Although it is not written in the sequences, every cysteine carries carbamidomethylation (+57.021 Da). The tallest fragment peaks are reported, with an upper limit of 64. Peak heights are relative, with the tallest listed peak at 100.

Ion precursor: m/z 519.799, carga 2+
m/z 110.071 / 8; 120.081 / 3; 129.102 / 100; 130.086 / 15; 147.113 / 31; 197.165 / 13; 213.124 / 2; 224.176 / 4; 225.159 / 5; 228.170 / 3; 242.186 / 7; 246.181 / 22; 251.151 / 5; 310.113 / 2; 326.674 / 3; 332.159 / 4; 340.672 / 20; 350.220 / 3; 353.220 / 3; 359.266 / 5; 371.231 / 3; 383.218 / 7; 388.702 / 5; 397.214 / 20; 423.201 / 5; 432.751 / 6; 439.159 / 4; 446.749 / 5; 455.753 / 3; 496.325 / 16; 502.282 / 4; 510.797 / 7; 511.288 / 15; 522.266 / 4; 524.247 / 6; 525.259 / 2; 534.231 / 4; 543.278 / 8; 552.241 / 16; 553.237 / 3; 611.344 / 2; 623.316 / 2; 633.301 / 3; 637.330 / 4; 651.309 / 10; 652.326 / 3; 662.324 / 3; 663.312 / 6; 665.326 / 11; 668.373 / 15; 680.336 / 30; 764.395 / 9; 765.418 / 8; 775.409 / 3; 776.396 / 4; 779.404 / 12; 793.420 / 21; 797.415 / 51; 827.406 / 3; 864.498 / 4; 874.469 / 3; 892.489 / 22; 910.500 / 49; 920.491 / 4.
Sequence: KLEGDHLVK (confidence 99%)
Modified residues: none; Formula: C46H79N13O14; Calculated monoisotopic mass: 1037.5869 Da; Explained intensity: 80%; Backbone bonds with an ion: 7 of 8; From protein: Secretory-abundant heat soluble protein 2 (SAHS2, J7MAN2); Position in protein: 149-157; Organism: Ramazzottius varieornatus; Precursor neutral mass: 1037.583 Da; Termini: one end was not made by the enzyme; Stretches of unproven order: G4-D5
Peak assignments: 147.113 is y(1) | 246.181 is y(2) | 359.266 is y(3) | 496.325 is y(4) | 668.373 is y(6) | 797.415 is y(7) | 910.500 is y(8) | 455.753 is y(8)^2 | 242.186 is b(2) | 371.231 is b(3) | 543.278 is b(5) | 680.336 is b(6) | 340.672 is b(6)^2 | 793.420 is b(7) | 397.214 is b(7)^2 | 892.489 is b(8) | 446.749 is b(8)^2 | 129.102 is y(1)-18 | 130.086 is y(1)-17 | 228.170 is y(2)-18 | 779.404 is y(7)-18 | 224.176 is b(2)-18 | 225.159 is b(2)-17 | 353.220 is b(3)-18 | 662.324 is b(6)-18 | 663.312 is b(6)-17 | 332.159 is b(6)-17^2 | 775.409 is b(7)-18 | 776.396 is b(7)-17 | 388.702 is b(7)-17^2 | 864.498 is a(8) | 510.797 is precursor-18^2 | 511.288 is precursor-17^2 | 251.151 is int HL | 310.113 is int GDH | 350.220 is int HLV | 423.201 is int GDHL | 439.159 is int EGDH | 110.071 is H immonium

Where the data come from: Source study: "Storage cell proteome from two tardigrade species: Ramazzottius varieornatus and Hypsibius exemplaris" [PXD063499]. The study's record names Ramazzottius varieornatus and Hypsibius exemplaris. Experimental condition: material: storage cells; treatment: starved 48 h. The digesting enzyme was trypsin. Data were collected with HCD fragmentation on Orbitrap Exploris 480.